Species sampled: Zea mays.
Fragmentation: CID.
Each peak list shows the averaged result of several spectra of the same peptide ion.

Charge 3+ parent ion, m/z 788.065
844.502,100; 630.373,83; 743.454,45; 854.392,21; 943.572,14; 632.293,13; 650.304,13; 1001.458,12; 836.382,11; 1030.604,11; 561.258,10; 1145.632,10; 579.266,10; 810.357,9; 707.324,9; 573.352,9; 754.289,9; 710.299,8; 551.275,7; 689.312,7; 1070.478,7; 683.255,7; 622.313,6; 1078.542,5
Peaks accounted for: 573.352 (y5); 630.373 (y6 +G); 743.454 (y7 +L); 844.502 (y8 +T); 943.572 (y9 +V); 1030.604 (y10 +S); 1145.632 (y11 +D); 579.266 (b6); 650.304 (b7 +A); 707.324 (b8 +G); 854.392 (b9 +F); 1001.458 (b10 +F); 561.258 (b6-18); 632.293 (b7-18); 689.312 (b8-18); 836.382 (b9-18); 1070.478 (b11-18); 551.275 (a6); 622.313 (a7)
First choice: YGTGSIAGFFSEDSVTLGDLVVK (confidence 99%)
Modified residues: none
Elemental formula: C107H164N24O36
Calculated mass: 2361.1740 Da
Intensity explained: 91%
Bond coverage: 12 of 22